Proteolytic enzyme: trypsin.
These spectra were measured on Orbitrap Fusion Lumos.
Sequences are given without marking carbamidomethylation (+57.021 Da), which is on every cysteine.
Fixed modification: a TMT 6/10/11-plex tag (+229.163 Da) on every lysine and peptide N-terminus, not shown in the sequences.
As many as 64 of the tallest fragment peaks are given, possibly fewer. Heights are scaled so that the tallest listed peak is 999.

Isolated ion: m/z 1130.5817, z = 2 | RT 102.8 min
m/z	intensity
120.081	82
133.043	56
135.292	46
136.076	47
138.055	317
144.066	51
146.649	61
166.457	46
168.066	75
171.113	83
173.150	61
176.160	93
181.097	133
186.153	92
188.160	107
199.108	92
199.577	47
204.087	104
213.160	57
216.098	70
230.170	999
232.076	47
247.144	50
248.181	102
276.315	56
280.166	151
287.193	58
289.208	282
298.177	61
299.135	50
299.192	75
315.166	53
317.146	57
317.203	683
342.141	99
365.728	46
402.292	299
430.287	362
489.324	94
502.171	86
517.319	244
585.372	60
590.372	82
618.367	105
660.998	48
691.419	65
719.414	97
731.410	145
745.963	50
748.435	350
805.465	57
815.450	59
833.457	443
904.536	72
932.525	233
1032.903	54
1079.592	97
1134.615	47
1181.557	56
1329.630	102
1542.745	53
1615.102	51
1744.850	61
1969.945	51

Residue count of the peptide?
Number of residues: 18.

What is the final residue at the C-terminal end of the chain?
Tyrosine, written Y.

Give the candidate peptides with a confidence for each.
SLSTTNVFACSDRPTVIY
Probability correct: 99%

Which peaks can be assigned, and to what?
120.081: imm(F) | 133.043: imm(C(cam)) | 136.076: imm(Y) | 171.113: int. PT-CO | 181.097: int. PT-H2O | 199.108: int. PT | 213.160: int. VI | 216.098: int. TN | 230.170: intact tag | 232.076: int. AC | 247.144: int. VF | 280.166: int. PTV-H2O | 289.208: a(1) | 298.177: int. PTV | 299.135: int. TTN-H2O | 315.166: int. TNV | 317.146: int. TTN | 317.203: b(1) | 402.292: a(2) | 430.287: b(2) | 489.324: a(3) | 517.319: b(3) | 590.372: a(4) | 618.367: b(4) | 691.419: a(5) | 719.414: b(5) | 731.410: y(6)-NH3 | 748.435: y(6) | 805.465: a(6) | 815.450: b(6)-H2O | 833.457: b(6) | 904.536: a(7) | 932.525: b(7) | 1079.592: b(8) | 1181.557: y(10)